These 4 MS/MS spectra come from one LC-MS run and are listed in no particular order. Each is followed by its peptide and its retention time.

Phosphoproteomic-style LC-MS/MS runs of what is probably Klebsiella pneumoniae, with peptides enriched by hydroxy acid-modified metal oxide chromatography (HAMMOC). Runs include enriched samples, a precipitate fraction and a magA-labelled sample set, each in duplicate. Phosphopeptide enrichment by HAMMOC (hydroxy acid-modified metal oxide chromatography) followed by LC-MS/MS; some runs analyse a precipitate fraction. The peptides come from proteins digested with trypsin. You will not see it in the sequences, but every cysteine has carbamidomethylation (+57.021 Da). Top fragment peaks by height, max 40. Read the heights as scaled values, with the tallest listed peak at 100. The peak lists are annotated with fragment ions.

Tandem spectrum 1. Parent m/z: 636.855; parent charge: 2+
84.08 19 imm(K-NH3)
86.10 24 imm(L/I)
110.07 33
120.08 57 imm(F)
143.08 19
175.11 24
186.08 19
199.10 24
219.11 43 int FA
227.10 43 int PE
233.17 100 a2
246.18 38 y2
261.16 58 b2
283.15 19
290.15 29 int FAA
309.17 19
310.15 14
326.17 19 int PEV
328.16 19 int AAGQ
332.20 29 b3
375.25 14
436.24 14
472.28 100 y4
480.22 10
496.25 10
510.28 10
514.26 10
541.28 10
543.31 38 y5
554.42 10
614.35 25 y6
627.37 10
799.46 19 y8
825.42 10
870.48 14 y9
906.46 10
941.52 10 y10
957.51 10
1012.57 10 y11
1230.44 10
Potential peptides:
* LFAAAGQAAPEVK (confident)
Recorded at 32.7 min

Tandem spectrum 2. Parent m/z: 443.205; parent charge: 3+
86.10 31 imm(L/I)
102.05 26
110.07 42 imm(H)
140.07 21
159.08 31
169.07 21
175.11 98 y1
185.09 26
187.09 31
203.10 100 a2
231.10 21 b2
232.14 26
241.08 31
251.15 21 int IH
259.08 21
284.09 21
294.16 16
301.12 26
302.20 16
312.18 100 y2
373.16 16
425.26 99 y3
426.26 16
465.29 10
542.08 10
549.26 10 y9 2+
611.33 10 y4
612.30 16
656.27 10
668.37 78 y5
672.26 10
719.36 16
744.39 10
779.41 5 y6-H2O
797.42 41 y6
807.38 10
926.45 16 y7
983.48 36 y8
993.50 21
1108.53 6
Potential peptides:
* TENGEEGWIHR (confident)
Recorded at 27.1 min

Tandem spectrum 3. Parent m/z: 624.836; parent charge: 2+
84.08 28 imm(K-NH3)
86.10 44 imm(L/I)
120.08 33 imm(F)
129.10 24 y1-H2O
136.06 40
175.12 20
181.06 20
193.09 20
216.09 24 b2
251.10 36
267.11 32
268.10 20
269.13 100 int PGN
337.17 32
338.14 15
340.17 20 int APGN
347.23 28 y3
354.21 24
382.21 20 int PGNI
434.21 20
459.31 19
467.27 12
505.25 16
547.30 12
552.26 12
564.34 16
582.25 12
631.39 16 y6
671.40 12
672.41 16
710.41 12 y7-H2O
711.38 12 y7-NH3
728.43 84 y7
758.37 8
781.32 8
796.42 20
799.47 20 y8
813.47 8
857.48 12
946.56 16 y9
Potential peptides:
* NTSFAPGNISIK (confident)
Recorded at 37.7 min

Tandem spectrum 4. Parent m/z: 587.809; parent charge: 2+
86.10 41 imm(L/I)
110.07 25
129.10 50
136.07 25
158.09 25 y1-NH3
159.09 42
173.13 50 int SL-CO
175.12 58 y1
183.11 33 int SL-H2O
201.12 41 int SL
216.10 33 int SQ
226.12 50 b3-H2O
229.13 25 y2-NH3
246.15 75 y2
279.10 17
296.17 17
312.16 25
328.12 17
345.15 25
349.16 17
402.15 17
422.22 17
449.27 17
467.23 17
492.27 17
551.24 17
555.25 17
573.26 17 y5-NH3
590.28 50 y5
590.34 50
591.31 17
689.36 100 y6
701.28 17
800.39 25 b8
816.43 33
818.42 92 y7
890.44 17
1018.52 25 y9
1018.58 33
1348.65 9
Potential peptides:
* GVSLEVSQEAR (confident)
Recorded at 28.9 min